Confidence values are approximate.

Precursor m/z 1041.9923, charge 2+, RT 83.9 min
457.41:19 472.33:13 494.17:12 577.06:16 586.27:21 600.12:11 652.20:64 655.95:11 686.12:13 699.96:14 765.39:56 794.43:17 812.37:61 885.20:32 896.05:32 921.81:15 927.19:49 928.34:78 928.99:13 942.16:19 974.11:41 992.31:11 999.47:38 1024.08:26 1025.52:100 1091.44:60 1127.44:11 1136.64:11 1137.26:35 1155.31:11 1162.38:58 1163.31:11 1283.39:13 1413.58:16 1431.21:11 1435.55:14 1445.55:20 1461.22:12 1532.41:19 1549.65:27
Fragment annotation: 652.20 is y5, 765.39 is y6 +L, 928.34 is y7 +Y, 1091.44 is y8 +Y, 1162.38 is y9 +A, 1435.55 is y12 +DSA, 1549.65 is y13 +N, 896.05 is y15++ +QL, 992.31 is b9, 1155.31 is b10 +Y, 1413.58 is b12-H2O, 1127.44 is a10, 1163.31 is y9 13C
Best candidate: EYQLNDSAAYYLNDLER[Label:13C(6)]
Est. probability: 99%
Lower-ranked matches: none
Formula: C85[13C]6H133N23O33
Backbone bonds with an ion: 8 of 16
From protein: Guanine nucleotide-binding protein G(i) subunit alpha-2 (Gnai2, P08752)
Residues: 146-162
Organism: Mus musculus
Neutral mass: 2081.970 Da
Order not fixed by the main ion series: E1-Y2, Q3-L4, D6-A8, N13-R17

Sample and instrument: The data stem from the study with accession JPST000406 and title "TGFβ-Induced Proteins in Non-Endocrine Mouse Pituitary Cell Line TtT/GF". The sample was taken from Mus musculus. TtT/GF cells SILAC-labelled (light Arg/Lys vs 13C6 Arg/Lys); vehicle (light) mixed with TGFβ or SB431542 (heavy) samples; proteins fractionated into about 24 fractions; LC-MS/MS on LTQ Orbitrap. The peptides come from proteins digested with trypsin. Which instrument? LTQ Orbitrap. The fragment scans are low resolution (about ±0.5 m/z).